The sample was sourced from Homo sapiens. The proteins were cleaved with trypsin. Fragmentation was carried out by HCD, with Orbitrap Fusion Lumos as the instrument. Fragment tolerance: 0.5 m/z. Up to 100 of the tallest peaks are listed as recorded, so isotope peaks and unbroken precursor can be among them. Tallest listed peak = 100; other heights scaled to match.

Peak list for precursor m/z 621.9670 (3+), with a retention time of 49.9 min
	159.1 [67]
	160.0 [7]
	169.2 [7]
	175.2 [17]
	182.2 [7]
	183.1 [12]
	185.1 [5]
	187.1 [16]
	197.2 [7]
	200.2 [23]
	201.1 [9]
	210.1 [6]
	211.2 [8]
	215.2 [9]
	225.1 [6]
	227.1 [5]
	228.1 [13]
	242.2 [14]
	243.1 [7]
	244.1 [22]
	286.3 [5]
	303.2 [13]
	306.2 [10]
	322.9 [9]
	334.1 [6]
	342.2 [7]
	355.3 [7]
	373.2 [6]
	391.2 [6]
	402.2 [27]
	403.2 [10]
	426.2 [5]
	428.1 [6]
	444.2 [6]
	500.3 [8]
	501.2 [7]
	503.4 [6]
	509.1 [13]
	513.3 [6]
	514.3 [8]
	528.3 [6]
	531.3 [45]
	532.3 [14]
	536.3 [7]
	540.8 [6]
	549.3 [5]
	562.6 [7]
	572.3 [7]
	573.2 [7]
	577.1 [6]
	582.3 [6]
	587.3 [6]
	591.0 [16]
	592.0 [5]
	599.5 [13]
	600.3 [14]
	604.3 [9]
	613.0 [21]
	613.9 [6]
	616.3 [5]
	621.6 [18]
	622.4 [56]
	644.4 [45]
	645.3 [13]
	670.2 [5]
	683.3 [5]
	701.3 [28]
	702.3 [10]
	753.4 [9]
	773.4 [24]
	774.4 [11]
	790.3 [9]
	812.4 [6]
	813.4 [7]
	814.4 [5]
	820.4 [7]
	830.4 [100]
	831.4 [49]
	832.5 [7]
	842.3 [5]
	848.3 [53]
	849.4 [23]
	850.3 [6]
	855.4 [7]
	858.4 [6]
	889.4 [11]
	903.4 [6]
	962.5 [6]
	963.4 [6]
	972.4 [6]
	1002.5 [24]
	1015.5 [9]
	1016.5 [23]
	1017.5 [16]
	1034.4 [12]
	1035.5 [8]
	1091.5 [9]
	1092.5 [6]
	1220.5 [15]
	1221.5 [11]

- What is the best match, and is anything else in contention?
  KEEAGGEFWGELEVQR
Confidence: 0.99

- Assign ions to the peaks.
  imm W (159.1); y1 (175.2); y2 (303.2); y5²⁺ (322.9); y3 (402.2); y3+i (403.2); y8²⁺ or b9-H2O²⁺ (509.1); y4-H2O (513.3); y4-NH3 (514.3); y4 (531.3); y4+i (532.3); b6 (572.3); y9²⁺ (582.3); y5 (644.4); y5+i (645.3); b7-H2O (683.3); b7 (701.3); b7+i (702.3); y6 (773.4); y6+i (774.4); y7-H2O (812.4); y7-NH3 (813.4); y7 (830.4); y7+i (831.4); b8 (848.3); b8+i (849.4); y8 (1016.5); y8+i (1017.5); b9 (1034.4); b9+i (1035.5); b10 (1091.5); b10+i (1092.5); b11 (1220.5); b11+i (1221.5)